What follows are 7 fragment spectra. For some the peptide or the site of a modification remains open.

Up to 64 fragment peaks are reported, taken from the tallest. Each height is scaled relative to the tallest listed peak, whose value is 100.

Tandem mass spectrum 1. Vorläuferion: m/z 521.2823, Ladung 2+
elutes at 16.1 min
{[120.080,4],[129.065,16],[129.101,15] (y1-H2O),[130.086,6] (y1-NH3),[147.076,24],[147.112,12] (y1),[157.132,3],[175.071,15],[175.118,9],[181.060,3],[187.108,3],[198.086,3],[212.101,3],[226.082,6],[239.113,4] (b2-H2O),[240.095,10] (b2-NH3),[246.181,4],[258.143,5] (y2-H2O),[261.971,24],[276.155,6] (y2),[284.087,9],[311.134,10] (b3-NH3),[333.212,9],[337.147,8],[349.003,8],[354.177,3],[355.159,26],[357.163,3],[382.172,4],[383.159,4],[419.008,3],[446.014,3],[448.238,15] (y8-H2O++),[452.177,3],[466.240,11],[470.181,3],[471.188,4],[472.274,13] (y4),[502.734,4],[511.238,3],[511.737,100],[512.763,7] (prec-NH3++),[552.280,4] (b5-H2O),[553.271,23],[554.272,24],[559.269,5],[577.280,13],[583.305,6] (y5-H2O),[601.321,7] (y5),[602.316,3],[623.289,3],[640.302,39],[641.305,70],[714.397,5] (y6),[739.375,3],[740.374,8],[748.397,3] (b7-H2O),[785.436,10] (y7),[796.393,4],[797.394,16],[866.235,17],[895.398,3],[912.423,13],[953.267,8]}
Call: QQAIEPVEK
How sure: 99%

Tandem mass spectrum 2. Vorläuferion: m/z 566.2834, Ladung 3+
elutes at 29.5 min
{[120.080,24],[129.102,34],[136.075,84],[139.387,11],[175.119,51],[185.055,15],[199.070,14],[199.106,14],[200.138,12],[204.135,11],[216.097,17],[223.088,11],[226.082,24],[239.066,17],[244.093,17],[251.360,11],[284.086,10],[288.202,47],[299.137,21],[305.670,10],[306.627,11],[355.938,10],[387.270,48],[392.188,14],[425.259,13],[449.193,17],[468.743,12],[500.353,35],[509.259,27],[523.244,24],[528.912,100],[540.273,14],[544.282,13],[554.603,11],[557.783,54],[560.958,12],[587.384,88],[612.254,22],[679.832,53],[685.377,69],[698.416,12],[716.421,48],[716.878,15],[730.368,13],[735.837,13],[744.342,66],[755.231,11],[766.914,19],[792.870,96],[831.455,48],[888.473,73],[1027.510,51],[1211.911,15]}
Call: none found

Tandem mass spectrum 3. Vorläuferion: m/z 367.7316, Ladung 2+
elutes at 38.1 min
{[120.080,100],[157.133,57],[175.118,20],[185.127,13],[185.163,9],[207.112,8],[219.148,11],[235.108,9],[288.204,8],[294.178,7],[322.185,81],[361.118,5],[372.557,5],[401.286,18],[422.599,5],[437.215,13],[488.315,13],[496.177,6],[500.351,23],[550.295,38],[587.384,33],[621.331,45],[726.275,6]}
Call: no reliable match

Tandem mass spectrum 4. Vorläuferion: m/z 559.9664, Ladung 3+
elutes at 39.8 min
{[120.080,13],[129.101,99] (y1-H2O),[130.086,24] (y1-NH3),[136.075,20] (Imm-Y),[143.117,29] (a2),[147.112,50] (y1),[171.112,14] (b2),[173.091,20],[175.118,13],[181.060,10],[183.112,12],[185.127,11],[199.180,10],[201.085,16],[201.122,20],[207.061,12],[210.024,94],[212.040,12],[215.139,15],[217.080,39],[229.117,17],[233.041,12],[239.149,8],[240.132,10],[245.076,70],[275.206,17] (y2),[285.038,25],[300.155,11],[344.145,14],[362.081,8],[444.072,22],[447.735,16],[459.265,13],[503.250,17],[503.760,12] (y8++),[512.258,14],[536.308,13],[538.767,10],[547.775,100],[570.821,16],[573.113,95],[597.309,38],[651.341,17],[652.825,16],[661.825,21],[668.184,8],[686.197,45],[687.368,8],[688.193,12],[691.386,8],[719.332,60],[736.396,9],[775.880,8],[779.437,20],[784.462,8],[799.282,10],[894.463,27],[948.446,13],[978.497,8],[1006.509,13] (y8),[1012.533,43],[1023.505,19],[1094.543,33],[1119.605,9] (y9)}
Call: LGQM[Oxidation]ILDYENPLKK
How sure: 70%
Other possibilities: something unlisted, probability 30%

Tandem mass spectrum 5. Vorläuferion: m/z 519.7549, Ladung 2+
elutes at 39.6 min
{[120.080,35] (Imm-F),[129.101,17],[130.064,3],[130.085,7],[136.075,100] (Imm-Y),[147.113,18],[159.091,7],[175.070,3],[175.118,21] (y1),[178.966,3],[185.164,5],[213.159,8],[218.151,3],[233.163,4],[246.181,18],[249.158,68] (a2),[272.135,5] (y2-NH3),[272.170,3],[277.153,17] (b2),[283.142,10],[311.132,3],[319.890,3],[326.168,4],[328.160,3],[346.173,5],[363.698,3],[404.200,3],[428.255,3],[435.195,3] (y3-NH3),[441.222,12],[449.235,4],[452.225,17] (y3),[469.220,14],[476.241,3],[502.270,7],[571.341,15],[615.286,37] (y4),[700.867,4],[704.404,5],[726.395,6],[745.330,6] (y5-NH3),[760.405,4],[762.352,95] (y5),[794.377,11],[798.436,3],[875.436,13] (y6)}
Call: YLFYYNR
How sure: 90%

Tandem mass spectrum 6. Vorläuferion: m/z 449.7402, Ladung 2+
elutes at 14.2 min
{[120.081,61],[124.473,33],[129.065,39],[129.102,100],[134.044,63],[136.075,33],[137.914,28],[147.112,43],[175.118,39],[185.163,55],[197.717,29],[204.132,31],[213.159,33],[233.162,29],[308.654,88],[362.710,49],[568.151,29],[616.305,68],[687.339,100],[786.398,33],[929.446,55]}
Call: no reliable match

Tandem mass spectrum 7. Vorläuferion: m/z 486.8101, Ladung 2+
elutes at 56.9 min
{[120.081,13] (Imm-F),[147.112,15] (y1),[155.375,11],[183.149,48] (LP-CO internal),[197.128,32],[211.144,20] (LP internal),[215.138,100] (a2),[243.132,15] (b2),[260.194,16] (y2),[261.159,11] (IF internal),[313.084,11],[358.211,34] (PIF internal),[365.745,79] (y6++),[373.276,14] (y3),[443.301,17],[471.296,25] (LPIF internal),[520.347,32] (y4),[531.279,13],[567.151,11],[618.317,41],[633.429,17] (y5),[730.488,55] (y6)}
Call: ELPIFIIK
How sure: 95%

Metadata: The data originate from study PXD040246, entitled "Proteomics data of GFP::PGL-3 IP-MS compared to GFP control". The analysed material came from Caenorhabditis elegans. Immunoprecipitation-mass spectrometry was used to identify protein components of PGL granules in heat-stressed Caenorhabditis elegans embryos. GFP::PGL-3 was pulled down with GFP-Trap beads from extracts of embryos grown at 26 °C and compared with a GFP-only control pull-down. The sample: material: embryos; treatment: heat stress (26 °C); extract: GFP-Trap immunoprecipitation. Protein cleavage by trypsin. The peptide ions were fragmented by HCD; the mass spectrometer was Orbitrap Exploris 480.